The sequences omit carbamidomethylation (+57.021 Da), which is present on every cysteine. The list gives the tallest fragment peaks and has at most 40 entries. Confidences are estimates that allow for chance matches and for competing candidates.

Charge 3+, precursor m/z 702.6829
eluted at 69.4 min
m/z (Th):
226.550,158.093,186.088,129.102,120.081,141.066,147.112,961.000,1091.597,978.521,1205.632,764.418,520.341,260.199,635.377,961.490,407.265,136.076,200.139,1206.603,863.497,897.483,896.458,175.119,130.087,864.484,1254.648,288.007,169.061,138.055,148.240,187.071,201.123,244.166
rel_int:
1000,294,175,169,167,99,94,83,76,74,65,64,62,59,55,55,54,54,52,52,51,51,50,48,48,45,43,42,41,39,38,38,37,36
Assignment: NAESNADAKNIDVEDLFIK - firm
Modified residues: none; Formula: C90H144N24O34; Precursor error: -0.4 ppm; Explained intensity: 49%; Bonds covered: 11 of 18; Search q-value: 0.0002; Protein: Ribosomal protein L22 (FOMPIDRAFT_1021581, S8EQT1); Location: 99-117; Residues the ladder does not order: N1-A2, S4-K9, D15-L16
Annotation:
a2	158.093
b2	186.088
y1-H2O	129.102
imm. F	120.081
y1	147.112
y9	1091.597
y8	978.521
y10	1205.632
y6	764.418
y2	260.199
y5	635.377
y8-NH3	961.490
y3	407.265
internal AK	200.139
y7	863.497
y16++	896.458
y1-NH3	130.087
b2-NH3	169.061
internal AD	187.071

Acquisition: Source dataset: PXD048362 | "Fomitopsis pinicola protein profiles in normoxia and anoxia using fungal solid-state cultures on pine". The biological source of the sample is Fomitopsis pinicola. For digestion, trypsin was used. Spectra were acquired on Orbitrap Exploris 480.